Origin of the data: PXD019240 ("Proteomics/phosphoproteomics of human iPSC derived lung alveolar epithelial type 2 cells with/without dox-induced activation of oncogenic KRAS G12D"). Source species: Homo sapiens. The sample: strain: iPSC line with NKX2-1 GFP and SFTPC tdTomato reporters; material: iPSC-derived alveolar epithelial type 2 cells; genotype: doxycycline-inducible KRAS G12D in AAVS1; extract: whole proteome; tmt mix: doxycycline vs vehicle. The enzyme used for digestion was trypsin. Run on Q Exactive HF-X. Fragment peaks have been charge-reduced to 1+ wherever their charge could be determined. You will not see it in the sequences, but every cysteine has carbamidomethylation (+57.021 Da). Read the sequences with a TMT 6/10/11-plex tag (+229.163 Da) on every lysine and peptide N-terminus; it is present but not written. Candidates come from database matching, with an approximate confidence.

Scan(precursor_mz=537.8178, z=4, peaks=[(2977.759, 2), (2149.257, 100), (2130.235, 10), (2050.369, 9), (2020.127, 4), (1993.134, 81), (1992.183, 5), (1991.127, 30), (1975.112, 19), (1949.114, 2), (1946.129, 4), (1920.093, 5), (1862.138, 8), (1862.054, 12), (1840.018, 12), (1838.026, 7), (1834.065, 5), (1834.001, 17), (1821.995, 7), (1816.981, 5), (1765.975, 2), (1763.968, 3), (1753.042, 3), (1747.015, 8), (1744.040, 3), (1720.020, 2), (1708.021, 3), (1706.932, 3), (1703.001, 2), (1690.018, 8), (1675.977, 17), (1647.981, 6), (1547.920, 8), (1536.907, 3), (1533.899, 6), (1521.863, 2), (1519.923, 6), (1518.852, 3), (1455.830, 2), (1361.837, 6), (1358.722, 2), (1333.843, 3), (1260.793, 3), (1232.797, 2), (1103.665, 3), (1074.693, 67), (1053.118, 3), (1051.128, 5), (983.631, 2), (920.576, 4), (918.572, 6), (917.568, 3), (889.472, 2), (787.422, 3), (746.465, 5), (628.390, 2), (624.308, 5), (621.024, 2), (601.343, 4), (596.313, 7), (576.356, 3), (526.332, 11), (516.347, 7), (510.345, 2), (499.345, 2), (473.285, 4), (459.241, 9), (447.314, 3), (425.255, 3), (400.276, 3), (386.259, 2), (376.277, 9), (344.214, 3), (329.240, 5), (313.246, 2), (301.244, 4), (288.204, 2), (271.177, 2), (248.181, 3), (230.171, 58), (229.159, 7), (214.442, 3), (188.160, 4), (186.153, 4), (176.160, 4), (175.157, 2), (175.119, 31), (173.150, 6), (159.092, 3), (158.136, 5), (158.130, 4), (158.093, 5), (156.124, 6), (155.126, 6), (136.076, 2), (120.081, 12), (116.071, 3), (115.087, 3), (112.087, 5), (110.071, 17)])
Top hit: NDKSKTWQANLR (highly likely, 90%)
Modifications: only the fixed ones; Chemical formula: C86[13C]12H161N24[15N]3O26; Theoretical neutral mass: 2147.2420 Da; Precursor error: +0.1 ppm; Bonds covered: 9 of 11; Observed mass: 2147.242 Da; Residues whose order the peaks leave open: K3-K5
Peak labels:
175.119: y1
288.204: y2
473.285: y4
601.343: y5
787.422: y6
1690.018: y10
344.214: b1
459.241: b2
1260.793: b5
1361.837: b6
1547.920: b7
1675.977: b8
1747.015: b9
621.024: b10³⁺
158.093: y1-NH3
271.177: y2-NH3
1232.797: a5
1333.843: a6
1519.923: a7
1647.981: a8
112.087: immonium R-NH3
159.092: immonium W
230.171: tag ion